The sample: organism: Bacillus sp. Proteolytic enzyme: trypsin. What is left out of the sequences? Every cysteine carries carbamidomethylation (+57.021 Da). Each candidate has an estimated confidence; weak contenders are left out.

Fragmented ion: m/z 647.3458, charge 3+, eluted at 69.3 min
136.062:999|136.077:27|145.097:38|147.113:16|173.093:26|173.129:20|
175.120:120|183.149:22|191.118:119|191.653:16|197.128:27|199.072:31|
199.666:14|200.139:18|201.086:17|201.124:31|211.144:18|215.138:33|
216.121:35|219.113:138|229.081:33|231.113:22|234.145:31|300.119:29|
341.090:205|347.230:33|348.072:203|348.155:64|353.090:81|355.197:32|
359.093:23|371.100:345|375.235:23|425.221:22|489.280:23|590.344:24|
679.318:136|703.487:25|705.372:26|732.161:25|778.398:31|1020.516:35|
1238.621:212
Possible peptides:
  TASLITVFSVSEDGSVLSK [90%]
Calculated mass: 1939.0150 Da
Mass error: +0.3 ppm
Share of listed intensity explained: 8%
Neutral mass: 1939.016 Da
Order not shown by the fragments: T1-A2, S3-S9, V10-E12, G14-V16
Matched peaks:
147.113	y1 +K
234.145	y2 +S
347.230	y3 +L
590.344	y6 +GSV
705.372	y7 +D
1020.516	y10 +VSE
173.093	b2 +TA
215.138	y4-NH3++
355.197	b4-H2O
145.097	a2